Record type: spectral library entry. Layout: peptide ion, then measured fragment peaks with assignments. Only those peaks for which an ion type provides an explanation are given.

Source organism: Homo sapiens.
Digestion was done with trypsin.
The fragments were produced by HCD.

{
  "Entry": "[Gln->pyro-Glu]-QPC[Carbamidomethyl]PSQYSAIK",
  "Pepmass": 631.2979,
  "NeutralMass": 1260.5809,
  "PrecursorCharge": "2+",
  "ions": [[129.103, 54, "y1-H2O"], [130.087, 50, "y1-NH3"], [133.043, 62, "Imm-C(cam)"], [136.076, 19, "Imm-Y"], [147.113, 83, "y1"], [181.097, 18, "a2"], [209.092, 31, "b2"], [260.197, 21, "y2"], [313.152, 18, "int(PSQ)"], [331.235, 10, "y3"], [345.123, 8, "int(C[Carbamidomethyl]PS)"], [369.123, 100, "b3"], [418.266, 32, "y4"], [581.332, 27, "y5"], [692.363, 7, "y6-NH3"], [709.386, 13, "y6"], [796.422, 25, "y7"], [844.334, 11, "b7"], [875.462, 7, "y8-H2O"], [893.474, 78, "y8"], [1053.515, 11, "y9"]]
}
Confidence: near certain, 99%

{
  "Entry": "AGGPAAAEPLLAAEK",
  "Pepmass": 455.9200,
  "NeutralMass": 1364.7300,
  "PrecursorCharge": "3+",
  "ions": [[129.103, 100, "y1-H2O"], [130.087, 53, "y1-NH3"], [147.113, 72, "y1"], [240.135, 31, "int(PAA)"], [256.166, 15, "int(LAA)"], [258.146, 54, "y2-H2O"], [276.156, 41, "y2"], [283.141, 22, "b4"], [324.228, 19, "int(PLL)"], [347.193, 37, "y3"], [354.178, 44, "b5"], [395.266, 16, "int(PLLA)"], [397.220, 17, "a6"], [418.230, 67, "y4"], [425.215, 71, "b6"], [427.235, 33, "y8-NH3++"], [531.315, 78, "y5"], [625.291, 16, "b8"], [644.398, 36, "y6"], [741.452, 94, "y7"]]
}
Confidence: near certain, 99%

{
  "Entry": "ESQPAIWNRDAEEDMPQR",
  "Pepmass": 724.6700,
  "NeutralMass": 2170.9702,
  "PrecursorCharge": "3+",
  "ions": [[141.103, 14, "int(PA-CO)"], [169.098, 28, "int(PA)"], [175.119, 18, "y1"], [189.088, 4, "a2"], [198.088, 20, "int(SQ-H2O)"], [199.072, 19, "b2-H2O"], [216.098, 24, "int(SQ)"], [217.082, 8, "b2"], [226.119, 7, "int(QP)"], [282.182, 11, "int(PAI)"], [327.131, 64, "b3-H2O"], [345.141, 13, "b3"], [383.203, 13, "y3-NH3"], [400.231, 26, "y3"], [424.183, 23, "b4-H2O"], [495.220, 23, "b5-H2O"], [531.272, 100, "y4"], [646.296, 23, "y5"], [773.836, 20, "y12++"], [775.339, 17, "y6"], [865.904, 7, "y14++"], [904.380, 9, "y7"], [905.390, 10, "y7 M+1"], [914.426, 62, "y15++"], [975.429, 12, "y8"]]
}
Confidence: very likely, 90%

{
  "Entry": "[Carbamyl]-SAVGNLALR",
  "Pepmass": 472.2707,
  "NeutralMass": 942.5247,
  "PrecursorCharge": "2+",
  "ions": [[72.082, 98, "Imm-V"], [86.097, 81, "Imm-L/I"], [103.051, 12, "a1"], [112.087, 4, "Imm-R-NH3"], [129.103, 29, "int(VG-CO)"], [131.045, 11, "b1"], [143.118, 19, "int(AV-CO)"], [157.097, 4, "int(VG)"], [157.134, 3, "int(LA-CO)"], [158.092, 6, "y1-NH3"], [171.113, 3, "int(AV)"], [172.072, 4, "int(GN)"], [175.119, 44, "y1"], [184.072, 77, "b2-H2O"], [185.129, 3, "int(LA)"], [202.082, 33, "b2"], [228.134, 3, "int(NL)"], [271.176, 13, "y2-NH3"], [273.156, 13, "a3"], [285.155, 10, "int(GNL)"], [288.203, 13, "y2"], [301.149, 11, "b3"], [356.193, 5, "int(GNLA)"], [359.240, 15, "y3"], [586.368, 11, "y5"], [643.388, 100, "y6"], [725.430, 4, "y7-NH3"], [742.456, 25, "y7"]]
}
Confidence: near certain, 99%